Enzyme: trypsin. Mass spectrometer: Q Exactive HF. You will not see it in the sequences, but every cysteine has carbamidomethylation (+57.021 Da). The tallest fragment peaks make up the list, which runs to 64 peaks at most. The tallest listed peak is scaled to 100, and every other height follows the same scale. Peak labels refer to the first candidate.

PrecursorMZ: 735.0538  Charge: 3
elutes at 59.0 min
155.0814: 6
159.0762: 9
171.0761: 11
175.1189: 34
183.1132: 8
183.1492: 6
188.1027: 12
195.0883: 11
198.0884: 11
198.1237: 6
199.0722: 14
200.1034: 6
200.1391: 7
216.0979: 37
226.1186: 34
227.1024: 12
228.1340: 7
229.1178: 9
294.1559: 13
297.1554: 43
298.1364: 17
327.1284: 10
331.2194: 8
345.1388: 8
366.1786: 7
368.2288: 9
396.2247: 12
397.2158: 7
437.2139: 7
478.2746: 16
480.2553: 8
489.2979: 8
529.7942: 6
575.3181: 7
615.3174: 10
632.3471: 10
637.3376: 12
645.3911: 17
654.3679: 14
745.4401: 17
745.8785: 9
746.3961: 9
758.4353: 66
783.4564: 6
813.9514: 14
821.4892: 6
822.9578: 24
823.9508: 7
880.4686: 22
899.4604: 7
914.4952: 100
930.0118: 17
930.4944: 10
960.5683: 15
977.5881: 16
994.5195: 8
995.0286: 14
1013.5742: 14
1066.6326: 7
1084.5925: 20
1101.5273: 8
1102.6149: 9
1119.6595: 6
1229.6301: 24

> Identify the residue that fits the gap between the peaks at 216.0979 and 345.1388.
Gap 129.0409: glutamate (E), residue mass 129.0426.

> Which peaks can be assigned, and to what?
758.4353 y14^2; 216.0979 b2; 175.1189 y1; 822.9578 y15^2; 880.4686 y16^2; 645.3911 y12^2; 930.0118 y17^2; 977.5881 y8; 960.5683 y8-NH3; 813.9514 y15-H2O^2; 654.3679 y5; 199.0722 b2-NH3; 995.0286 y18^2 M+1; 188.1027 a2; 637.3376 y5-NH3; 227.1024 int(EP); 198.0884 b2-H2O; 327.1284 b3-H2O; 229.1178 int(EV); 331.2194 y2; 345.1388 b3; 994.5195 y18^2; 480.2553 int(PPER); 489.2979 y8^2; 1119.6595 y10

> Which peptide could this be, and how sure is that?
NTEVDEPEAVAAPLLPPERR
Conf.: 99%
Not ruled out: nothing close

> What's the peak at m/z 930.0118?
The ion at m/z 930.0118 is y17^2, corresponding to the last 17 residues (VDEPEAVAAPLLPPERR), charge 2+.

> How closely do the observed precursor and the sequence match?
Computed m/z 735.0500, giving +5.2 ppm error.

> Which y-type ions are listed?
y1, y2, y5, y8, y10, y12, y14, y15, y16, y17 and y18.

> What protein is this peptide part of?
DNA-directed RNA polymerase subunit omega (rpoZ, A0A1I7N1Q8, Hyphomicrobium facile), residues 74 to 93.